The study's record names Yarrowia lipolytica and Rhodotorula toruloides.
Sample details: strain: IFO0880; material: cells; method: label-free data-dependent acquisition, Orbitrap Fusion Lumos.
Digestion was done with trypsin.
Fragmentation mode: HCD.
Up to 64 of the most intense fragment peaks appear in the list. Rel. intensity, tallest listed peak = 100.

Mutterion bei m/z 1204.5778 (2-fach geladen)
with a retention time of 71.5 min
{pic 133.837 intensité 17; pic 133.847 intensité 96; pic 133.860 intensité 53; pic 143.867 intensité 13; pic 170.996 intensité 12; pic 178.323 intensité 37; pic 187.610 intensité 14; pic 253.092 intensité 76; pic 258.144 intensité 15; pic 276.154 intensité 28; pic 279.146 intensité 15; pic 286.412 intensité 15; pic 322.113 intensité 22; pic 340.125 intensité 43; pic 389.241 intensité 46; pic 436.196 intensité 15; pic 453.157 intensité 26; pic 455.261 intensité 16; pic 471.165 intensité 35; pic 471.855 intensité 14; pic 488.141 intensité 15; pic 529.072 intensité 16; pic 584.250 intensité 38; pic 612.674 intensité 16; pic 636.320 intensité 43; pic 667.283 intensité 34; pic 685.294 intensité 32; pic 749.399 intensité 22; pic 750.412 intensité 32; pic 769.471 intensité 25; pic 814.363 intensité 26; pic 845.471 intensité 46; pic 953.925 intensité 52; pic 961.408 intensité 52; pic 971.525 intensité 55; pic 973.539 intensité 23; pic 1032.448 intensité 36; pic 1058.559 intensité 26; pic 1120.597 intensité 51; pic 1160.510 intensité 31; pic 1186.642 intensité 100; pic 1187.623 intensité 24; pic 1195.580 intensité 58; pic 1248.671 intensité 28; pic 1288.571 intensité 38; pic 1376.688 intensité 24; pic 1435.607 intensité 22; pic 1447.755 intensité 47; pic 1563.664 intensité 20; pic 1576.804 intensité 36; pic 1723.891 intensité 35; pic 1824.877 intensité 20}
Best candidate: DHSMLTFEAQQFQGTNAIIEK (firm)
Modifications: none
Elemental formula: C105H162N28O35S
Explained intensity: 59%
Bonds covered: 15 of 20
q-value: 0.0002
Organism: Rhodotorula toruloides
Neutral mass: 2407.141 Da
Order not shown by the fragments: D1-H2, G14-A17, E20-K21
Labelled peaks: b2 = 253.09; y2-H2O = 258.14; y2 = 276.15; b3-H2O = 322.11; b3 = 340.13; y3 = 389.24; b4-H2O = 453.16; b4 = 471.17; b5 = 584.25; b6-H2O = 667.28; b6 = 685.29; b7-H2O = 814.36; y8 = 845.47; b17++ = 953.93; b8 = 961.41; y9 = 973.54; b9 = 1032.45; y10 = 1120.60; b10 = 1160.51; precursor-H2O++ = 1195.58; y11 = 1248.67; b11 = 1288.57; b12 = 1435.61; y13 = 1447.76; b13 = 1563.66; y14 = 1576.80; y15 = 1723.89; y16 = 1824.88